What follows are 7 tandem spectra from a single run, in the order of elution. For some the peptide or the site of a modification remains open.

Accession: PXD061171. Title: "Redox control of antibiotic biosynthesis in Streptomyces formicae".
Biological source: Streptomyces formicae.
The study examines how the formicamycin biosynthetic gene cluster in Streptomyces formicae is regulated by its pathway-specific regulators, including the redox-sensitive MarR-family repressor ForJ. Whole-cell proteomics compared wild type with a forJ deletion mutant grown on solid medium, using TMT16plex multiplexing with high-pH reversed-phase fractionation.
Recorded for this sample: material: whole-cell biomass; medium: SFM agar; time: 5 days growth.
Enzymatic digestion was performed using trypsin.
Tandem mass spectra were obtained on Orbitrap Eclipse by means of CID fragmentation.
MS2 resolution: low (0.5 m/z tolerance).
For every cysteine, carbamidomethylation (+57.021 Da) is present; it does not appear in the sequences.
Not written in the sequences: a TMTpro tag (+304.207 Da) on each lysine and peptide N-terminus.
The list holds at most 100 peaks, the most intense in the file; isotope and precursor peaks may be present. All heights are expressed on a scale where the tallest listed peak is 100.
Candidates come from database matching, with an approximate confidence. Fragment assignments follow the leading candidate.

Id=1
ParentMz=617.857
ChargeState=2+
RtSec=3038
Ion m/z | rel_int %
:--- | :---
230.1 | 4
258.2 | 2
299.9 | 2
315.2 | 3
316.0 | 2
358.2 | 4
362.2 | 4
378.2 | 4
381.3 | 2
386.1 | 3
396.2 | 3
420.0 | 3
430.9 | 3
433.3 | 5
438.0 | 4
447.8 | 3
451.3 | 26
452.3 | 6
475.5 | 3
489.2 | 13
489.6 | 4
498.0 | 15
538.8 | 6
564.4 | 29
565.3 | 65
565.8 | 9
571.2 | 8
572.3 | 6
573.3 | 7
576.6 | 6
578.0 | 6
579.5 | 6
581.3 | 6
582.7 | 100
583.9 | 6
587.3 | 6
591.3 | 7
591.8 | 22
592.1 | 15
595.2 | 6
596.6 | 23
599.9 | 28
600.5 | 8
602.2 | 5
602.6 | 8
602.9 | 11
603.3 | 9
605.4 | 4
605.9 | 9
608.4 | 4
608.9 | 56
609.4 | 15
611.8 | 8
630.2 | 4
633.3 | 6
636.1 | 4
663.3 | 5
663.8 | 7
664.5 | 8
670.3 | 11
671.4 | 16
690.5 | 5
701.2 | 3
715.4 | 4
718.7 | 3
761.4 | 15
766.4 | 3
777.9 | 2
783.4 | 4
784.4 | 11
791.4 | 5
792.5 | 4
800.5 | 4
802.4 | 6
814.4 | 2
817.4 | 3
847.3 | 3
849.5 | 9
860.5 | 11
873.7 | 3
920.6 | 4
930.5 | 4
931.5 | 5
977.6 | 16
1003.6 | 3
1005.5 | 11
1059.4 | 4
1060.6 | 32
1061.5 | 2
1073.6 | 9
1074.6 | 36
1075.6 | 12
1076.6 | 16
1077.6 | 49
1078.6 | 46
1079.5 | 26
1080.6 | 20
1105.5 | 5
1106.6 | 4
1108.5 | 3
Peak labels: b1+ (362.2); b2+ (433.3); a4+ (605.4); prec-H2O++ (608.9); b4+ (633.3); b5+ (690.5); y7+ (715.4); b6+ (761.4); y8-H2O+ (784.4); y8+ (802.4); b7+ (860.5); b8+ (931.5); b9+ (1060.6); b9+ isotope (1061.5)
Hits:
1. GASLGAVAER | fairly confident
Modified residues: only the fixed ones
Molecular formula: C46[13C]7H92N14[15N]2O17
Calculated mass: 1233.7002 Da
Intensity explained: 15%
Bonds covered: 9 of 9

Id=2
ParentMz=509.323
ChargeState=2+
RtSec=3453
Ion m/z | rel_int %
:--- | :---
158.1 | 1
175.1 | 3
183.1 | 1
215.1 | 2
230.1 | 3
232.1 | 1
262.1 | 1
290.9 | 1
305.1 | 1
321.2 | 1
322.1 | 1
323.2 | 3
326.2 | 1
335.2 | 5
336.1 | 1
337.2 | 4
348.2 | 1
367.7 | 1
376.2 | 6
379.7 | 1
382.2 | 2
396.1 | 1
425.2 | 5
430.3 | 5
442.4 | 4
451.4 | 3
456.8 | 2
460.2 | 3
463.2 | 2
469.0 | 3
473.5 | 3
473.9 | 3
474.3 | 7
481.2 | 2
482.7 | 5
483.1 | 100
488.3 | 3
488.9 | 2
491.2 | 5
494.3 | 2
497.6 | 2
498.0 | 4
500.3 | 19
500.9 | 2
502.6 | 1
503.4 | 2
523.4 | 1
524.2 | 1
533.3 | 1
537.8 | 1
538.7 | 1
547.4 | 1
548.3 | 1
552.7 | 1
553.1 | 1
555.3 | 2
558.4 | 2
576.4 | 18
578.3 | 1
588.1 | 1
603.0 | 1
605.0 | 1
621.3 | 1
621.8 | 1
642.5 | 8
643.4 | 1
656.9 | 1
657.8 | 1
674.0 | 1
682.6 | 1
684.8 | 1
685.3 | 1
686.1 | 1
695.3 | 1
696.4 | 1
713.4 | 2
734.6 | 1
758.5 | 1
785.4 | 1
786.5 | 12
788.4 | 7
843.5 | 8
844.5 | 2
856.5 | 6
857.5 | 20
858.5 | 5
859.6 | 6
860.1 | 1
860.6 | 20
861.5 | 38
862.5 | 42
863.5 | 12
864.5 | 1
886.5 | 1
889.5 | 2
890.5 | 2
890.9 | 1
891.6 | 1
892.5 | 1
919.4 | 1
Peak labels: y1+ (175.1); y2-NH3+ (215.1); y4-NH3+ (425.2); y4+ (442.4); b2+ (463.2); prec-H2O++ (500.3); b3-H2O+ (558.4); b3+ (576.4); b5+ (786.5); b6+ (843.5); b6+ isotope (844.5)
Hits:
1. TGIPLGR | leaning

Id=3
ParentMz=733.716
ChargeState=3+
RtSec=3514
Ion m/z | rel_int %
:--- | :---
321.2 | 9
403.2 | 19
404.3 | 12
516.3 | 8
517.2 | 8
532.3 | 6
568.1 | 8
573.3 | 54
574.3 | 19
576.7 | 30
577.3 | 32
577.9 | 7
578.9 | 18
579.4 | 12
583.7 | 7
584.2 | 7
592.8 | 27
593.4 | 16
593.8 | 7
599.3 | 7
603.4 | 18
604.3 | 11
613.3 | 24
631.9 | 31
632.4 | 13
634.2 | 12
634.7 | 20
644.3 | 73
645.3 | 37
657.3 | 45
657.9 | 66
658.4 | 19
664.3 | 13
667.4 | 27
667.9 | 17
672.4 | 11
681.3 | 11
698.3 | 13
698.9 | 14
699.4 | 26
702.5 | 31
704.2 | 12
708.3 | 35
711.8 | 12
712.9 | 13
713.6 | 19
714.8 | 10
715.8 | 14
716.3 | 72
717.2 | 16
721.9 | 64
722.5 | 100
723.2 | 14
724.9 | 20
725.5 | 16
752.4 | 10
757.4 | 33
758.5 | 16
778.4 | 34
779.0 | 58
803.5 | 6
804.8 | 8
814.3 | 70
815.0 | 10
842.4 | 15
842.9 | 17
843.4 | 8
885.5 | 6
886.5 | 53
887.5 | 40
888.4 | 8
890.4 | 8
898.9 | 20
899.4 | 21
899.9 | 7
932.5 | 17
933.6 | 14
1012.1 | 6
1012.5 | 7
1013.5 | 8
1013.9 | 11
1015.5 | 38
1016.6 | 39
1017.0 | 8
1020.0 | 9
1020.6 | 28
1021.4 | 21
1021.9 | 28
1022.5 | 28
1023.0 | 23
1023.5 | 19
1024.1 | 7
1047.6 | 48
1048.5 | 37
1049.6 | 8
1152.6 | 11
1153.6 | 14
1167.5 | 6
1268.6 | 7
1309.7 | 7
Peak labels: y3+ (403.2); y4+ (516.3); b3+ (532.3); y5+ (573.3); y5+ isotope (574.3); y10++ (576.7); b9++ (592.8); y17+++ (599.3); b4+ (603.4); y6+ (644.3); y6+ isotope (645.3); b10++ (657.3); y12++ (698.9); b5+ (702.5); b11-H2O++ (712.9); b11++ (721.9); y7+ (757.4); y7+ isotope (758.5); b12++ (778.4); b6+ (803.5); b13++ (814.3); b14++ (842.4); y8+ (886.5); b15++ or y17++ (898.9); b7+ (932.5); y9+ (1015.5); b8+ (1047.6); b8+ isotope (1048.5); y10+ (1152.6)
Hits:
1. VGAAVTEDHEEIAGINNR | confident
Modified residues: only the fixed ones
Molecular formula: C86[13C]7H152N26[15N]2O33
Calculated mass: 2198.1252 Da
Intensity explained: 40%
Bonds covered: 14 of 17

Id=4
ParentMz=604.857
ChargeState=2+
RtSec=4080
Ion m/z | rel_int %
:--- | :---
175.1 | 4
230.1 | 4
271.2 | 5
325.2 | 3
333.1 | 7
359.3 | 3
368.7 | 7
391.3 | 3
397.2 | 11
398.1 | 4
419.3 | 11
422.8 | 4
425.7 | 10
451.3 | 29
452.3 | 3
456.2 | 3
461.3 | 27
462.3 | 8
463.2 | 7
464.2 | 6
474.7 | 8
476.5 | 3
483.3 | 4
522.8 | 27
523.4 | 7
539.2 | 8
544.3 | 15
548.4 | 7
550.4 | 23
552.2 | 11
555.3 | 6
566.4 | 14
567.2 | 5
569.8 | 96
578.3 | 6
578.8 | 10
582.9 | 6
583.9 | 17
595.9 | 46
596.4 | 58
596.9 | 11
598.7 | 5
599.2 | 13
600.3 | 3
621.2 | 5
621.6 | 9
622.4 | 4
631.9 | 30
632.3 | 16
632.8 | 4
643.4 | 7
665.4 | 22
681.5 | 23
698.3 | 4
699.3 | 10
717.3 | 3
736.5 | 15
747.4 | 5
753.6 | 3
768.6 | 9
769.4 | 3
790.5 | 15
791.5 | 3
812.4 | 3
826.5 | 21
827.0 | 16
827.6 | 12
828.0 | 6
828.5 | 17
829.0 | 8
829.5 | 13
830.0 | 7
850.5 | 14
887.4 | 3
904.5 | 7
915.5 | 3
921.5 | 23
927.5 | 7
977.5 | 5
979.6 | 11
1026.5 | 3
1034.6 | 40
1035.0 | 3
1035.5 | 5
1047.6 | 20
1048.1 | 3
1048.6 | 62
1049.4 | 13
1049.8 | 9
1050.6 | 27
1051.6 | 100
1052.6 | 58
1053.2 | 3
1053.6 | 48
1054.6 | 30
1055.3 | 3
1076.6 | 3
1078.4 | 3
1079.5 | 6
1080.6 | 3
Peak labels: y1+ (175.1); y2-NH3+ (271.2); y3+ (359.3); a1+ (391.3); b1+ (419.3); y4-NH3+ (456.2); y5+ (544.3); b2-H2O+ (548.4); b2+ (566.4); b2+ isotope (567.2); prec-H2O++ (595.9); y6+ (643.4); b3+ (665.4); b4+ (736.5); y7+ (790.5); y7+ isotope (791.5); b5+ (850.5); b6-NH3+ (904.5); b6+ (921.5); b7+ (1034.6)
Hits:
1. NFVANALR | confident
Modified residues: only the fixed ones
Molecular formula: C48[13C]7H90N14[15N]2O14
Calculated mass: 1207.6998 Da
Intensity explained: 19%
Bonds covered: 7 of 7

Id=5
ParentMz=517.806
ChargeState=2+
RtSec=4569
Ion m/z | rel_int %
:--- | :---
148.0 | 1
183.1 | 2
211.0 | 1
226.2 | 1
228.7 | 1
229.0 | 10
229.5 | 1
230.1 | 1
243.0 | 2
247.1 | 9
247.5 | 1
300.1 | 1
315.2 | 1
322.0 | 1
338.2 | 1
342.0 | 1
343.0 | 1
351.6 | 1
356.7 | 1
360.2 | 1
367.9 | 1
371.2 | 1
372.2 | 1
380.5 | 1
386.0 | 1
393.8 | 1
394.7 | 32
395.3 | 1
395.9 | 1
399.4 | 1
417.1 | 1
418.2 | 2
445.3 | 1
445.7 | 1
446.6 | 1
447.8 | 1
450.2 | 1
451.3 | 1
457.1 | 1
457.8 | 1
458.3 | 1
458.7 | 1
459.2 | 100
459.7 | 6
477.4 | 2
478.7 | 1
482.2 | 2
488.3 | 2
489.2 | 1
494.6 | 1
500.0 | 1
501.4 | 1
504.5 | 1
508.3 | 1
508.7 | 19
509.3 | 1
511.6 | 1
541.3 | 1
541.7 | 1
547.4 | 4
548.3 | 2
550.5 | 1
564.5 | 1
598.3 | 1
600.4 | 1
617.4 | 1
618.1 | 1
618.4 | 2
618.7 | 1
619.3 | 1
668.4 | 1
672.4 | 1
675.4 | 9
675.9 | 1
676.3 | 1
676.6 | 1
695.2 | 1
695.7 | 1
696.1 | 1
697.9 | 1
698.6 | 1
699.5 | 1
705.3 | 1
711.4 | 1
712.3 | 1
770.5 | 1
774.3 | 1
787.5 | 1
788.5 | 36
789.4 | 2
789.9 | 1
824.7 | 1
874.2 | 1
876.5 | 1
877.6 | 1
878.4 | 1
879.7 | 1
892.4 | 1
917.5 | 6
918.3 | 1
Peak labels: y2-H2O+ (229.0); y2+ (247.1); y5+ (488.3); prec-H2O++ (508.7); b2+ (547.4); b2+ isotope (548.3); b4+ (675.4); b5+ (788.5); b5+ isotope (789.4); b6+ (917.5)
Hits:
1. IEAGLEV | confident
Modified residues: only the fixed ones
Molecular formula: C40[13C]7H80N8[15N]2O15
Calculated mass: 1033.5980 Da
Intensity explained: 35%
Bonds covered: 4 of 6

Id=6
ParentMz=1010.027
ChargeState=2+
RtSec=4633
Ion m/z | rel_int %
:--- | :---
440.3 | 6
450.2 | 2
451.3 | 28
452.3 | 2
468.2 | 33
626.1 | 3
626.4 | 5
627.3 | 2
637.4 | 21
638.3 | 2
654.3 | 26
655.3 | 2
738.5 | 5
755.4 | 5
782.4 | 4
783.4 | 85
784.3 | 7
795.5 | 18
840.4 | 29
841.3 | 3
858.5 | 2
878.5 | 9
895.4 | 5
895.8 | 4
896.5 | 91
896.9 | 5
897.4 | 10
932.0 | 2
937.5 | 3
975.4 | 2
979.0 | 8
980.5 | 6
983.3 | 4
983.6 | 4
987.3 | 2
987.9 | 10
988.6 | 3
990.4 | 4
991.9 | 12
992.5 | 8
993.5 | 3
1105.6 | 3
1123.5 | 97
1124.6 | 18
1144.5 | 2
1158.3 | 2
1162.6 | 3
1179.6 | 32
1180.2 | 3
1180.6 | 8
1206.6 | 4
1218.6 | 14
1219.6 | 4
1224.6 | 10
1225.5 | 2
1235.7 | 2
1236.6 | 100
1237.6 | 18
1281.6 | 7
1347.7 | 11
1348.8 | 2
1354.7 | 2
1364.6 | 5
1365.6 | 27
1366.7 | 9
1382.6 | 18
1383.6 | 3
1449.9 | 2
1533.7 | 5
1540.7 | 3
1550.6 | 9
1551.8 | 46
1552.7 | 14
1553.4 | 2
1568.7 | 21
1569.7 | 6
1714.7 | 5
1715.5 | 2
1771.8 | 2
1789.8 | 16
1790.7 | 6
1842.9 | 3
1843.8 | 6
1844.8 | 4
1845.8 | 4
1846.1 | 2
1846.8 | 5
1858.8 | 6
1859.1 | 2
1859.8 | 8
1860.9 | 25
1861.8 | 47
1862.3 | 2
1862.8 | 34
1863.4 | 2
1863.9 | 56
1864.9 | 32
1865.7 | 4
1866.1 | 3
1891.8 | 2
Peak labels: a1+ (440.3); y1+ (451.3); y1+ isotope (452.3); b1+ (468.2); a2+ (626.4); y2+ (637.4); y2+ isotope (638.3); b2+ (654.3); b2+ isotope (655.3); y3+ (738.5); a3+ (755.4); b3+ (783.4); b3+ isotope (784.3); y4+ (795.5); b4+ (840.4); b4+ isotope (841.3); y5-H2O+ (878.5); y5+ (896.5); b5+ (937.5); a6+ (980.5); b6-H2O+ (990.4); b7-H2O+ (1105.6); b7+ (1123.5); b7+ isotope (1124.6); y8-NH3+ (1162.6); y8+ (1179.6); b8-H2O+ (1206.6); y9-H2O+ (1218.6); b8+ (1224.6); b8+ isotope (1225.5); y9+ (1236.6); y9+ isotope (1237.6); b9+ (1281.6); y10-H2O+ (1347.7); y10-H2O+ isotope (1348.8); a10+ (1354.7); b10-H2O+ (1364.6); y10+ (1365.6); y10+ isotope (1366.7); b10+ (1382.6); b10+ isotope (1383.6); y11-H2O+ (1533.7); a11+ (1540.7); b11-H2O+ (1550.6); y11+ (1551.8); y11+ isotope (1552.7); b11+ (1568.7); b11+ isotope (1569.7)
Hits:
1. YWEGPADTGTWK | confident
Modified residues: only the fixed ones
Molecular formula: C82[13C]14H137N17[15N]4O26
Calculated mass: 2018.0395 Da
Intensity explained: 69%
Bonds covered: 10 of 11

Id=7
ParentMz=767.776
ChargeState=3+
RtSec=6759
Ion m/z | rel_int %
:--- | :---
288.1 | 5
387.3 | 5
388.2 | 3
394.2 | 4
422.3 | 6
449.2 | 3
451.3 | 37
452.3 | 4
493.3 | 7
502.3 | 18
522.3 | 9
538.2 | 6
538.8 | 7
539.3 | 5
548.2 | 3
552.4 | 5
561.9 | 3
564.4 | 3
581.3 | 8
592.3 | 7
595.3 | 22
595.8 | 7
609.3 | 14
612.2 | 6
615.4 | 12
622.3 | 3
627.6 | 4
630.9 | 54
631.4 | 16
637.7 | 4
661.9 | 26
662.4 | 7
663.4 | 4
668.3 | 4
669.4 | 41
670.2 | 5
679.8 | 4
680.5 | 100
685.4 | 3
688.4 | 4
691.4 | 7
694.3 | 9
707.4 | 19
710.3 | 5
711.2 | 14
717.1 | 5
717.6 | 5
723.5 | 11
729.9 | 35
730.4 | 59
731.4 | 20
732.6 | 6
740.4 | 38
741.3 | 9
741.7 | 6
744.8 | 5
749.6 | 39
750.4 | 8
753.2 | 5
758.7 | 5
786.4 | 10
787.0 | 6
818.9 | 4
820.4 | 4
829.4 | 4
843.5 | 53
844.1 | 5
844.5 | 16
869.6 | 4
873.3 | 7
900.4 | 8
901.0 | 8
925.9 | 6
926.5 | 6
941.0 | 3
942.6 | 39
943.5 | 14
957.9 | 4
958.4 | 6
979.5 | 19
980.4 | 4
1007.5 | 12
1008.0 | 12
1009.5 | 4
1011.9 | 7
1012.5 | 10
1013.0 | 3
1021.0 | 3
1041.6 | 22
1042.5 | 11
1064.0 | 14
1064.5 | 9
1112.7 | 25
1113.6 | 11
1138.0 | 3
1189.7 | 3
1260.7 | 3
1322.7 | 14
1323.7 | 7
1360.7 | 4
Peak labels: y2+ (288.1); y3+ (387.3); b2+ (449.2); y4+ (502.3); b9++ (595.3); b3+ (612.2); y5+ (615.4); b10++ (630.9); y12++ (661.9); b4+ (669.4); b4+ isotope (670.2); b11++ (680.5); b12++ (729.9); y6+ (730.4); y6+ isotope (731.4); a5+ (740.4); b13++ (786.4); y7+ (843.5); y8+ (942.6); y8+ isotope (943.5); b7+ (979.5); b7+ isotope (980.4); b17++ (1007.5); y9+ (1041.6); y9+ isotope (1042.5); b18++ (1064.0); y10+ (1112.7); y10+ isotope (1113.6); b9+ (1189.7); b10+ (1260.7); y12+ (1322.7); y12+ isotope (1323.7)
Hits:
1. GSYGVPNPIAVVIDLDVIR | confident
Modified residues: only the fixed ones
Molecular formula: C99[13C]7H174N24[15N]2O30
Calculated mass: 2300.3065 Da
Intensity explained: 59%
Bonds covered: 14 of 18